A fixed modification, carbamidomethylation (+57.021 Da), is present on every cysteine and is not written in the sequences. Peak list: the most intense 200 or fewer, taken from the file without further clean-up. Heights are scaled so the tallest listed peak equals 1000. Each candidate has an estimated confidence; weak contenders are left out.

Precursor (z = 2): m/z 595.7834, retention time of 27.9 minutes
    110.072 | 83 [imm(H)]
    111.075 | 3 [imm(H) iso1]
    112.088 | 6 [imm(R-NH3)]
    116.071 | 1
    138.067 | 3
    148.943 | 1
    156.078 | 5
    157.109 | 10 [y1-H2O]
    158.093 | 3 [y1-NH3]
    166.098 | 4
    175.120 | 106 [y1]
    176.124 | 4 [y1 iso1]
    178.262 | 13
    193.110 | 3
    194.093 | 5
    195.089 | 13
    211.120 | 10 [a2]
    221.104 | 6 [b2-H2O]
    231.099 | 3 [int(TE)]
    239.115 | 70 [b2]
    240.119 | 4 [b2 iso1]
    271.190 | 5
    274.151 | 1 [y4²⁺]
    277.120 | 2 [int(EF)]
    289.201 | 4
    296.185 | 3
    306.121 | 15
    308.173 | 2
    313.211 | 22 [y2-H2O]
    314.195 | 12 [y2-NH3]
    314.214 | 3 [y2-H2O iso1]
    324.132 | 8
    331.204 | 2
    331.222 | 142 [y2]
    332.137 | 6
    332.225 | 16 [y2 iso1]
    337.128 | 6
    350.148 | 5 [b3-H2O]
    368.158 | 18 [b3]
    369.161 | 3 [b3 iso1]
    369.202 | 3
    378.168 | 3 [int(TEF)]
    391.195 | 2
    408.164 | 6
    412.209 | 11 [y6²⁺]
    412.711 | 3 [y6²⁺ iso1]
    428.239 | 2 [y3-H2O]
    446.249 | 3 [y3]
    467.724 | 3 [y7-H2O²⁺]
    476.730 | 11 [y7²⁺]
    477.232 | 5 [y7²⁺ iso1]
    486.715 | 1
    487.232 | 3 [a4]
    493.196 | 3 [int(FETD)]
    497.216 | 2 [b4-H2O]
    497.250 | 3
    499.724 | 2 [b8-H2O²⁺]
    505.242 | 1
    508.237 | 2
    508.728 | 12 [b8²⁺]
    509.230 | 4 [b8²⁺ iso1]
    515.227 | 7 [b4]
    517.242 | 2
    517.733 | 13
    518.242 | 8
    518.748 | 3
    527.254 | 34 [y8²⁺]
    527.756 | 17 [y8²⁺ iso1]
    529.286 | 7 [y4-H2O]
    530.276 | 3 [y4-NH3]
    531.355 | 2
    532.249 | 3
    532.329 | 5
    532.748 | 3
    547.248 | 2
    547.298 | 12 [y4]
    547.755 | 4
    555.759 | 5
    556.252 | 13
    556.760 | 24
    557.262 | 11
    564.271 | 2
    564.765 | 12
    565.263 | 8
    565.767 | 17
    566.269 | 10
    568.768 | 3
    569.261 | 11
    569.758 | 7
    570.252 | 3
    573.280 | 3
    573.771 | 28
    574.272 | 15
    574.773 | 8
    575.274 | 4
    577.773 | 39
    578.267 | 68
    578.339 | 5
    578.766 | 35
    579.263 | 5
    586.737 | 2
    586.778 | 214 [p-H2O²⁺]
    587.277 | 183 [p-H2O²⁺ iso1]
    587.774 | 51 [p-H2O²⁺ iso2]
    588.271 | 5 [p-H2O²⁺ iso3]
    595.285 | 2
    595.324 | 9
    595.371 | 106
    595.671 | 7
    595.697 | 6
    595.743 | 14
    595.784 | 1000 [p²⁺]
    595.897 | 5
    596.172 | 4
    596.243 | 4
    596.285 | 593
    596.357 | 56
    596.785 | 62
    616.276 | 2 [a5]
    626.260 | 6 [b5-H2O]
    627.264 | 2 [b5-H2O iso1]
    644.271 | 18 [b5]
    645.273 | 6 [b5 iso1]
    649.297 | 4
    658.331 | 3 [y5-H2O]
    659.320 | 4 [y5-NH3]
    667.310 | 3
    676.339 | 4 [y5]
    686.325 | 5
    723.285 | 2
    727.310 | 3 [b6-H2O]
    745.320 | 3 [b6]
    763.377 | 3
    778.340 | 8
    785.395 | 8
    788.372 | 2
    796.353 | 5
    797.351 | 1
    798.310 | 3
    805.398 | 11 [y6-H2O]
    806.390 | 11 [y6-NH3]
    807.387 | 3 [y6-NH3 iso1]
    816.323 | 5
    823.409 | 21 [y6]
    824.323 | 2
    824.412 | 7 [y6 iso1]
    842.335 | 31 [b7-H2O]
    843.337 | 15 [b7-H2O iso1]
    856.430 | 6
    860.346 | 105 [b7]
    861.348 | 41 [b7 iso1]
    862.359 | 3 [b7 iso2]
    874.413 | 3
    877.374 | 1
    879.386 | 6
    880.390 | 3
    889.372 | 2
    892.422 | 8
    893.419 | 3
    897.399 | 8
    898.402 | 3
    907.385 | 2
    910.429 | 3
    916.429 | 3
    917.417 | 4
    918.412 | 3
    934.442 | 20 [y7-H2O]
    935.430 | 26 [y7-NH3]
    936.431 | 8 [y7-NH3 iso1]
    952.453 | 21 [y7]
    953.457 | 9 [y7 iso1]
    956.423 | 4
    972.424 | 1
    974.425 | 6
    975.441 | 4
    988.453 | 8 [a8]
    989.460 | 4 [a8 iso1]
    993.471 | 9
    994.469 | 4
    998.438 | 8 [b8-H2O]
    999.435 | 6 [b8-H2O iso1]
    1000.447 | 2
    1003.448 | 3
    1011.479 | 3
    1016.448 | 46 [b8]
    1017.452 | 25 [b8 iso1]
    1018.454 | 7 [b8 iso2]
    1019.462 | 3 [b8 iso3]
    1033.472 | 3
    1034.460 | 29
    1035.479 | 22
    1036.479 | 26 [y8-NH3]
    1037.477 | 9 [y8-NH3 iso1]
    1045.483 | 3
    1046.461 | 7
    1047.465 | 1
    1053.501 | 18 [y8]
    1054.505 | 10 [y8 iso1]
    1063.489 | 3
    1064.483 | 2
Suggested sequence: HTEFETDRR
Conf.: very strong
PTMs: none; Formula: C49H75N17O18; Calculated monoisotopic mass: 1189.5476 Da; Error: +3.9 ppm; Matched intensity: 63%; Source protein: Beta-1,2-glucan production associated transmembrane protein (ndvB, Q2K345); Location: 1730-1738; Protein's organism: Rhizobium etli; Order not fixed by the main ion series: none

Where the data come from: The sample was taken from Rhizobium etli CFN 42. Sample conditions: strain: CFN42; material: bacteroids from root nodules; setting: symbiosis with Phaseolus vulgaris; time: 18 days post-inoculation. The digesting enzyme was trypsin. MS instrument: LTQ | fragmentation: HCD.